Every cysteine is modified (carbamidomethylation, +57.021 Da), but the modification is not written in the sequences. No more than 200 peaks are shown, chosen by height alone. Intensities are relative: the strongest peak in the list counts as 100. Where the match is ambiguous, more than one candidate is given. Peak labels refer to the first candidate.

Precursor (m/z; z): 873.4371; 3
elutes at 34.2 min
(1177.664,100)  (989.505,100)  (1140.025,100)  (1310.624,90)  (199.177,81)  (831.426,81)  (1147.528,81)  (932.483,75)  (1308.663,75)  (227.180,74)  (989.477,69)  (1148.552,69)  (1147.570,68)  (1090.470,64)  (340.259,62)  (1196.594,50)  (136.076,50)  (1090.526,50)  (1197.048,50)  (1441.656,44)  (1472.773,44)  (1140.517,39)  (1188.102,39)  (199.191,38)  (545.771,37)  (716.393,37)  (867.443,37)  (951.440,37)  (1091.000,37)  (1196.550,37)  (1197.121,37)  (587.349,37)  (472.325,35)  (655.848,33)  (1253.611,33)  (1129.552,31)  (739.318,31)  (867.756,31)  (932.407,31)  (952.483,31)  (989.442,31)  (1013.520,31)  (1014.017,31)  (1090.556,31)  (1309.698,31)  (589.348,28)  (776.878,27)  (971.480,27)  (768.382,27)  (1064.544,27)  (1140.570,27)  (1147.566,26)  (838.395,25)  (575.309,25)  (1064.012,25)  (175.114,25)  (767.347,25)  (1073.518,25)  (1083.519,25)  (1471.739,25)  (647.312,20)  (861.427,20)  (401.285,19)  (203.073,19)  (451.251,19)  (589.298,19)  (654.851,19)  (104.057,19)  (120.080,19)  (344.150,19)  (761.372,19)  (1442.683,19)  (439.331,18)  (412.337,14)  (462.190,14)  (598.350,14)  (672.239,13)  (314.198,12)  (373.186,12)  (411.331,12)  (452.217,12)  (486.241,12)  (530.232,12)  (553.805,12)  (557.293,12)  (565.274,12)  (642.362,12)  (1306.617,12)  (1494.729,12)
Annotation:
401.285	y3 +LIR
472.325	y4 +A
587.349	y5 +D
716.393	y6 +E
831.426	y7 +D
932.483	y8 +T
989.477	y9 +G
1090.526	y10 +T
545.771	y10++
1147.566	y11 +G
1310.624	y12 +Y
1441.656	y13 +M
1090.470	y19++
1140.025	y20++ +V
1196.550	y21++ +L
340.259	b3 +LLL
439.331	b4 +V
553.805	b9++
1308.663	b11 +AM
654.851	b11++
1471.739	b12 +Y
971.480	y9-H2O
486.241	y9-H2O++
1073.518	y10-NH3
1129.552	y11-H2O
565.274	y11-H2O++
647.312	y12-NH3++
199.177	a2
411.331	a4
867.443	prec-H2O+++
867.756	prec-NH3+++
136.076	Y immonium
1140.517	y20++ iso1
1197.048	y21++ iso1
First choice: LLLVCQLHEAMYGTGTDEDALIR
Probability: 0.99
Mods: only the fixed ones
Calculated mass: 2617.2880 Da
Share of listed intensity explained: 46%
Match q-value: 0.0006
Residues the ladder does not order: C5-E9, L21-R23

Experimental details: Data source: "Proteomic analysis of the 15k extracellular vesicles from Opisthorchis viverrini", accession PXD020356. organism=Opisthorchis viverrini. Sample conditions: material: extracellular vesicles pelleting at 15,000 g (microvesicles); extract: EV cargo (luminal) proteins. Proteins were cut into peptides with trypsin. Analysis was carried out on TripleTOF 6600.